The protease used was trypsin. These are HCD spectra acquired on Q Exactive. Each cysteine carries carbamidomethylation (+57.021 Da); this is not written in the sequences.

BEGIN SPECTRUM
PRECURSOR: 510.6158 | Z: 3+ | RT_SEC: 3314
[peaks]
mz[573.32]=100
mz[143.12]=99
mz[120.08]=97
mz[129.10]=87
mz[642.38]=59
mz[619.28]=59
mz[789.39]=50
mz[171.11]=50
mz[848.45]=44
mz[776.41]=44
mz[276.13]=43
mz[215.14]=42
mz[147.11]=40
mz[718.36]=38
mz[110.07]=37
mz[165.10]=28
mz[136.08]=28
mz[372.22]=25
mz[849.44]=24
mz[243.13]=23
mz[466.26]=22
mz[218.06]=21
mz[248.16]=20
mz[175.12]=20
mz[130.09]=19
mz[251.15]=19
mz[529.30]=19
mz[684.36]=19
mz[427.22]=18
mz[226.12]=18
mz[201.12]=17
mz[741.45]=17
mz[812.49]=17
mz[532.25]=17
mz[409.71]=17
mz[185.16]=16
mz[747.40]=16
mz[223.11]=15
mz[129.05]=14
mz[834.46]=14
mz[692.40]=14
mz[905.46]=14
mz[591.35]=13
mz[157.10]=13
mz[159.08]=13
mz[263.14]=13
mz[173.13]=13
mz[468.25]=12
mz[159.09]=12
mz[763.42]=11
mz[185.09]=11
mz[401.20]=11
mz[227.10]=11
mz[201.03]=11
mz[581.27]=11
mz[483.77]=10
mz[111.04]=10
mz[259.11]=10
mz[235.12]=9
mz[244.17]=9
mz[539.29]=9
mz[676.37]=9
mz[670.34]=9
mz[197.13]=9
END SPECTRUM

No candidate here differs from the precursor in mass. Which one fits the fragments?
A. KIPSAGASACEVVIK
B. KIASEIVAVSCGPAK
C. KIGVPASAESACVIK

Result: B, KIASEIVAVSCGPAK.

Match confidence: secure, 99%
Annotation: y1 +K at 147.11, y4 +GPA at 372.22, y5 +C at 532.25, y6 +S at 619.28, y7 +V at 718.36, y8 +A at 789.39, b5 at 529.30, b6 +I at 642.38, b7 +V at 741.45, b8 +A at 812.49, y1-H2O at 129.10, y1-NH3 at 130.09, y2-NH3 at 201.12, int. GPA at 226.12, int. IASE at 401.20